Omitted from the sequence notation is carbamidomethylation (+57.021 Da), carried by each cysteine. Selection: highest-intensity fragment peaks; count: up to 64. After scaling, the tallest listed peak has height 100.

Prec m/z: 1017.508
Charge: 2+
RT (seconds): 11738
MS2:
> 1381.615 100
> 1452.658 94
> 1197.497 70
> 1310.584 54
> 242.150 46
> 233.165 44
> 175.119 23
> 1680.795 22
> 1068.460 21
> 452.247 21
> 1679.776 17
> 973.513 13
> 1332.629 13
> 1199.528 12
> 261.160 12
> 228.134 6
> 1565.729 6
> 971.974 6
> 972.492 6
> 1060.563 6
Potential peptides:
1) LGAINLAAIEEYEQQSER (99%)
Modified residues: none; Formula: C87H140N24O32; Intensity explained: 77%; Source protein: Chromosome partition protein Smc (smc, Q88F23); Species: Pseudomonas putida; Measured neutral mass: 2033.001 Da; Order not shown by the fragments: L1-A3, E11-E17
Peak identities:
1381.615: y(11)
1452.658: y(12)
1197.497: y(9)
1310.584: y(10)
242.150: b(3)
175.119: y(1)
1068.460: y(8)
452.247: b(5)-NH3
1679.776: y(14)
228.134: int. IN
1565.729: y(13)

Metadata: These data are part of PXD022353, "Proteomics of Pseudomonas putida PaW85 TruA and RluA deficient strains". The sample derives from Pseudomonas putida KT2440. The sample: strain: PaW85 (KT2440 isogenic); material: whole cells; genotype: wild type; medium: M9 glucose + casamino acids; time: mid-log phase. Peptides were produced with trypsin as the protease. Instrument | LTQ Orbitrap XL.